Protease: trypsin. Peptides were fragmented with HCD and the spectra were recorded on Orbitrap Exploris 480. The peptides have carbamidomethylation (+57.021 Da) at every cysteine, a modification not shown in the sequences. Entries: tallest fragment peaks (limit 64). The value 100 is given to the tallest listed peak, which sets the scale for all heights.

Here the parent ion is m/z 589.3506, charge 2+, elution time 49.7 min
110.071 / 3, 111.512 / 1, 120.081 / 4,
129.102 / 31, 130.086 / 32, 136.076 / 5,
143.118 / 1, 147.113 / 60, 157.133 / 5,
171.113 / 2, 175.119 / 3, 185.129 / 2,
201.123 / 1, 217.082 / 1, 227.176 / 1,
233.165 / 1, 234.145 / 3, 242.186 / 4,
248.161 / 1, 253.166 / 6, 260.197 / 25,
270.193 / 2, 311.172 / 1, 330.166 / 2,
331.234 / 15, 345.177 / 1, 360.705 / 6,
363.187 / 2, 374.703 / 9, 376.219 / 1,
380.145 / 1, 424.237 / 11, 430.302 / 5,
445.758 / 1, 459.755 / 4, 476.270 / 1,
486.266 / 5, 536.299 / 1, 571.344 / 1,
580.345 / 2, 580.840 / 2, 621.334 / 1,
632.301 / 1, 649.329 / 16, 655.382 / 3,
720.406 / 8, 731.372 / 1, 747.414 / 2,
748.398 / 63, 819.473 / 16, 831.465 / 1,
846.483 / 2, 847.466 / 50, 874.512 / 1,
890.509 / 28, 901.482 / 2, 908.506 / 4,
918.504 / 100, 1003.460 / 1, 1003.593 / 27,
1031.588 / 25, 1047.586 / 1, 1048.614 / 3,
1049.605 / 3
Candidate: LRSEYVVAIK
Confidence: 0.99
Chemical formula: C54H92N14O15 | Monoisotopic mass: 1176.6867 Da | Bond coverage: 7 of 9 | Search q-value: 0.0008 | Order not fixed by the main ion series: L1-R2, S3-E4
Explained peaks: y1-H2O (129.10) | y1-NH3 (130.09) | immonium Y (136.08) | int(VA-CO) (143.12) | y1 (147.11) | int(AI-CO) (157.13) | int(VA) (171.11) | int(AI) (185.13) | int(SE) (217.08) | y2-H2O (242.19) | b2-NH3 (253.17) | y2 (260.20) | b2 (270.19) | y3 (331.23) | b6^2+ (374.70) | int(SEY) (380.15) | b7^2+ (424.24) | y4 (430.30) | b8^2+ (459.76) | b4 (486.27) | prec-H2O^2+ (580.35) | prec-NH3^2+ (580.84) | a5 (621.33) | b5-NH3 (632.30) | b5 (649.33) | a6 (720.41) | b6-NH3 (731.37) | b6 (748.40) | a7 (819.47) | b7 (847.47) | a8 (890.51) | b8-NH3 (901.48) | y8 (908.51) | b8 (918.50) | a9 (1003.59) | b9 (1031.59) | y9-NH3 (1047.59)